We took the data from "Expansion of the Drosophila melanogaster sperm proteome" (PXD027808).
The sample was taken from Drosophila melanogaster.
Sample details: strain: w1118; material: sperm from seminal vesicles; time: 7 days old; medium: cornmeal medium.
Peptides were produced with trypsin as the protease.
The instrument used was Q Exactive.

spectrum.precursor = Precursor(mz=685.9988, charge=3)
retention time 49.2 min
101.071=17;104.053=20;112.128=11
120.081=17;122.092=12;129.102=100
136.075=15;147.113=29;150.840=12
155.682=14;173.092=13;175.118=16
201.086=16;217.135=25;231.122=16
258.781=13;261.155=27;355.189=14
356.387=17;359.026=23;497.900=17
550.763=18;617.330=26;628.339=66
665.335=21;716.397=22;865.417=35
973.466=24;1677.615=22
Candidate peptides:
#1 KHNDAVAEM[Oxidation]AEQVDQLNK (0.90)
Elemental formula: C84H138N26O32S
Mass error: +2.6 ppm
Backbone bonds with an ion: 6 of 17
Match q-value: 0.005
Residues the ladder does not order: K1-V6, A7-E8, M9-Q12, D14-L16
Annotated peaks:
  147.113 y(1)
  261.155 y(2)
  617.330 y(5)
  716.397 y(6)
  665.335 b(6)
  865.417 b(8)
  129.102 y(1)-H2O
  101.071 immonium Q
  104.053 immonium M